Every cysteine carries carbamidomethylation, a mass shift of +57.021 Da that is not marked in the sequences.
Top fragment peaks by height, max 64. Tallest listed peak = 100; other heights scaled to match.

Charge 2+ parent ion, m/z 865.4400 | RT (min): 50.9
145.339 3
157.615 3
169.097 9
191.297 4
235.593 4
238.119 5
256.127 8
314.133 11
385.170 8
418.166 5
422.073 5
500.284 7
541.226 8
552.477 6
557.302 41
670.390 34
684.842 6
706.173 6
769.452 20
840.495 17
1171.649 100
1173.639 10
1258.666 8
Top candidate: (ac)-SSPASSPSFAVLGPEVR
How sure: 99%
Could also be: none in contention
Modified residues: acetylation on the N-terminus | Formula: C76H120N20O26 | Theoretical neutral mass: 1728.8683 Da | Error: -1.6 ppm | Explained intensity: 84% | Bond coverage: 9 of 16 | Protein match: Putative uncharacterized protein LINC02875 (LINC02875, Q86X59) | Measured neutral mass: 1728.865 Da | Residues whose order the peaks leave open: S1-P3, P7-F9, P14-R17
Peak annotations:
145.339 3 ?
157.615 3 ?
169.097 9 internal-PA
191.297 4 ?
235.593 4 ?
238.119 5 internal-SPA-H2O
256.127 8 internal-SPA
314.133 11 b3
385.170 8 b4
418.166 5 ?
422.073 5 ?
500.284 7 y4
541.226 8 b6-H2O
552.477 6 ?
557.302 41 y5
670.390 34 y6
684.842 6 ?
706.173 6 ?
769.452 20 y7
840.495 17 y8
1171.649 100 y11
1173.639 10 ?
1258.666 8 y12

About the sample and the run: Origin (species): Homo sapiens. The sample was digested using trypsin. Fragmentation = HCD.